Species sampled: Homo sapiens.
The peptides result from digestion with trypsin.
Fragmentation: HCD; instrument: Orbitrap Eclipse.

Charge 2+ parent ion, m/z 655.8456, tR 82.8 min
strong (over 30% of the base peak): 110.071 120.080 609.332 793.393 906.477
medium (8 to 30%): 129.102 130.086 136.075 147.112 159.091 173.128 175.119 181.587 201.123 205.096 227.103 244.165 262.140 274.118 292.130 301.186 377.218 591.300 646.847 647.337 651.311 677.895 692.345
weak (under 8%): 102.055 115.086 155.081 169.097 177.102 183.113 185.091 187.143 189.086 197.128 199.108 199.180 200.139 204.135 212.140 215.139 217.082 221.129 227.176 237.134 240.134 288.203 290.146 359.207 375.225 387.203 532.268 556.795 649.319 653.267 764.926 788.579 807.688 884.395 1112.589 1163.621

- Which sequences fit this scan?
  FGSILTTTDIDK
ID confidence: 99%

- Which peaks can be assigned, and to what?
  immonium F at 120.080; y1-H2O at 129.102; y1-NH3 at 130.086; y1 at 147.112; a2 at 177.102; b2 at 205.096; y2 at 262.140; b3-H2O at 274.118; b3 at 292.130; y3 at 375.225; b4-H2O at 387.203; y5 at 591.300; precursor-H2O^2+ at 646.847; precursor-NH3^2+ at 647.337; y6 at 692.345; y7 at 793.393; y8 at 906.477; y11 at 1163.621

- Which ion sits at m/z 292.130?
  m/z 292.130 = b3; the first 3 residues (FGS), charge 1+.

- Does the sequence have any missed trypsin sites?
  Zero missed sites.

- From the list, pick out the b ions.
  b2 and b3.

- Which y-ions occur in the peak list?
  y1, y2, y3, y5, y6, y7, y8 and y11.